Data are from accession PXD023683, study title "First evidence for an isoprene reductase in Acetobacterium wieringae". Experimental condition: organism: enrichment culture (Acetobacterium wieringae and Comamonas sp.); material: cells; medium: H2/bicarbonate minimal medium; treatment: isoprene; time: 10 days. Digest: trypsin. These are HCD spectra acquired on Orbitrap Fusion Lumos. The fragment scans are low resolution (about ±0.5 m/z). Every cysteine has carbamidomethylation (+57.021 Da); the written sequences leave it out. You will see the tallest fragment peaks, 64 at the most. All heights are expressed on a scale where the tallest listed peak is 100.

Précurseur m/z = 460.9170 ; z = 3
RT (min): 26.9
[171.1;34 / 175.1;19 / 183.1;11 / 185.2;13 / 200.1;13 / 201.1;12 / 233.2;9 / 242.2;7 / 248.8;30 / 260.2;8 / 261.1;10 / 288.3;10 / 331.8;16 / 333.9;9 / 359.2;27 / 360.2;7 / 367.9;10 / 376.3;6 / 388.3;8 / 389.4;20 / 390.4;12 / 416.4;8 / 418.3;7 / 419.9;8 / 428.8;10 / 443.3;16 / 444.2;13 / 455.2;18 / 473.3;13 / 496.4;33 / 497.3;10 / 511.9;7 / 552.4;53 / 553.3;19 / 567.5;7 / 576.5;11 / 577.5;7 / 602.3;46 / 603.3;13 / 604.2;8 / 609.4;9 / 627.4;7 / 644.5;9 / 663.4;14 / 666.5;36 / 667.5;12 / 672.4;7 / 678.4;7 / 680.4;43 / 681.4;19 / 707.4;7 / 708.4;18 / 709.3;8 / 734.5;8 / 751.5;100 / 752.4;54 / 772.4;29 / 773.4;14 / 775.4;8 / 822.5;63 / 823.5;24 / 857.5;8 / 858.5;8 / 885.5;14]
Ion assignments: 175.1: y1, 248.8: y4 2+, 288.3: y2, 333.9: y6 2+, 359.2: b3 or y3, 443.3: b8 2+, 473.3: b4, 496.4: y4, 497.3: y4 isotope, 602.3: b5, 603.3: b5 isotope, 609.4: y5, 666.5: y6, 667.5: y6 isotope, 772.4: b7, 773.4: b7 isotope, 885.5: b8
Peptide call: RSDNELGIHAIR
Probability correct: 99%
Also possible: none
Modifications: none
Formula: C57H97N21O19
Theoretical neutral mass: 1379.7270 Da
Precursor error: +1.6 ppm